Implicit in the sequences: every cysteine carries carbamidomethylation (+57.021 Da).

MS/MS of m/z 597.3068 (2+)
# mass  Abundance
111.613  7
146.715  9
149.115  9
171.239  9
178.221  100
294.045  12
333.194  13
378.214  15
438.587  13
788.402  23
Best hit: K[+114.0429]YGNANVWK
Conf.: 0.90
Mods: a diglycine remnant of ubiquitin on K1
Formula: C54H80N16O15
Cleavages seen: 2 of 8
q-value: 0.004
Neutral mass: 1192.599 Da
Peak identities: 333.194 y2 | 788.402 y7 | 378.214 a2

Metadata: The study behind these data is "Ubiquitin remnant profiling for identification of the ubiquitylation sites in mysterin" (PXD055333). This sample is of Homo sapiens origin. Sample details: strain: HEK293T; material: cells; extract: K-ε-GG ubiquitin remnant peptide enrichment. The protein sample was treated with trypsin for digestion. Run on Orbitrap Fusion Lumos, fragmented with HCD.